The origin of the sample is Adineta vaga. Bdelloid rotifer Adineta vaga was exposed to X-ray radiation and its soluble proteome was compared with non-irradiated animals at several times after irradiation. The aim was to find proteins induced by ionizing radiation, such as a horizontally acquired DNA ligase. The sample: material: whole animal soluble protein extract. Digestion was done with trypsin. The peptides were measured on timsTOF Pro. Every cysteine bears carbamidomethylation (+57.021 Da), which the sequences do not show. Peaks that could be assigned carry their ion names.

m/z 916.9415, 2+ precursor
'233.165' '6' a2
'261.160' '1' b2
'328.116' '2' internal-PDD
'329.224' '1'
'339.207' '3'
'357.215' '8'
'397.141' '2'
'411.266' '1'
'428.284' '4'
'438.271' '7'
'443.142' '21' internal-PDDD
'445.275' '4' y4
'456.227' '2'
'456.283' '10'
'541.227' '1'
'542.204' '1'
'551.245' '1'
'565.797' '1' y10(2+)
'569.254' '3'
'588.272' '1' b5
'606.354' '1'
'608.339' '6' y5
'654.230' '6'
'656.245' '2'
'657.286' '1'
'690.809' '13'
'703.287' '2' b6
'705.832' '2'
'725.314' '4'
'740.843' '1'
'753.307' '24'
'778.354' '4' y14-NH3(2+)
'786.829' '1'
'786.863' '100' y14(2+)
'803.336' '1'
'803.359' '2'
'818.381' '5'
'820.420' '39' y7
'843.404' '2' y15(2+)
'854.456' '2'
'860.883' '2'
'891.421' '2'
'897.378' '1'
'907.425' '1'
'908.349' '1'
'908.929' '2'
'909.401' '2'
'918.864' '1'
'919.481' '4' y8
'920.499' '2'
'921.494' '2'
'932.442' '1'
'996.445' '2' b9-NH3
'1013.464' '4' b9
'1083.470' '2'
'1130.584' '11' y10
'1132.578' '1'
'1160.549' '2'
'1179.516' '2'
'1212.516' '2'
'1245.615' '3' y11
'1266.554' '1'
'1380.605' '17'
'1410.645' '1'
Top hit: FIPDDDPNVPDYQLGK
ID confidence: very strong, 99%
Calculated mass: 1831.8628 Da; Precursor error: +3.1 ppm; Share of listed intensity explained: 58%; Bonds covered: 8 of 15; Neutral mass: 1831.868 Da; Order not shown by the fragments: P3-D5, P7-N8, P10-D11, Q13-K16